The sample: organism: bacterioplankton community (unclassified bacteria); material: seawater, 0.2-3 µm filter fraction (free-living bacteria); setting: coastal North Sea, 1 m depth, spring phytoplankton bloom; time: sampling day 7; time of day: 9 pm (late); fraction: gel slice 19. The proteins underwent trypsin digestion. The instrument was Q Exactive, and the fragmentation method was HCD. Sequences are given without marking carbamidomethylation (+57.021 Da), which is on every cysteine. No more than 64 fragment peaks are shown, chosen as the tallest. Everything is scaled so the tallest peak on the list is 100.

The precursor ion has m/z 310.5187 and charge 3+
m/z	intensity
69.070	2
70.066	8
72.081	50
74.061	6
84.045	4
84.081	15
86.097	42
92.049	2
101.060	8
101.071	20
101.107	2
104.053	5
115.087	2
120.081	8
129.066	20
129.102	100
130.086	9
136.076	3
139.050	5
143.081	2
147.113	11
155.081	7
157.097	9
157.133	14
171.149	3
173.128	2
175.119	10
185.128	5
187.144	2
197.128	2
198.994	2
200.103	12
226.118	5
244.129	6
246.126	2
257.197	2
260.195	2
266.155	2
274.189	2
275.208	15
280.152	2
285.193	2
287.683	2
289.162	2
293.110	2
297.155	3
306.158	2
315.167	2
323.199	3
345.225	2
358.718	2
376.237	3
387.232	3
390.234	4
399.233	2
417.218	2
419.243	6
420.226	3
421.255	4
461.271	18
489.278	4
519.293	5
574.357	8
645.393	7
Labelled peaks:
m/z 147.113: y1 +K
m/z 74.061: y1++
m/z 275.208: y2 +K
m/z 390.234: y3 +D
m/z 461.271: y4 +A
m/z 574.357: y5 +I
m/z 287.683: y5++
m/z 645.393: y6 +A
m/z 323.199: y6++
m/z 358.718: y7++ +A
m/z 387.232: y8++ +G
m/z 157.097: b2 +GV
m/z 130.086: y1-NH3
m/z 257.197: y2-H2O
m/z 129.102: a2
m/z 101.071: internal GA-CO
m/z 115.087: internal AA-CO
m/z 129.066: internal GA
m/z 143.081: internal AA
m/z 157.133: internal AI-CO
m/z 185.128: internal AI
m/z 200.103: internal GAA
m/z 244.129: internal DK
m/z 315.167: internal ADK
m/z 72.081: V immonium
m/z 84.081: K-NH3 immonium
m/z 86.097: L/I immonium
m/z 101.107: K immonium
Top candidate: GVGAAIADKK - almost certain, 99%
Formula: C40H72N12O13
Error: +0.1 ppm
Matched intensity: 75%
Cleavages seen: 8 of 9
Order not fixed by the main ion series: G1-V2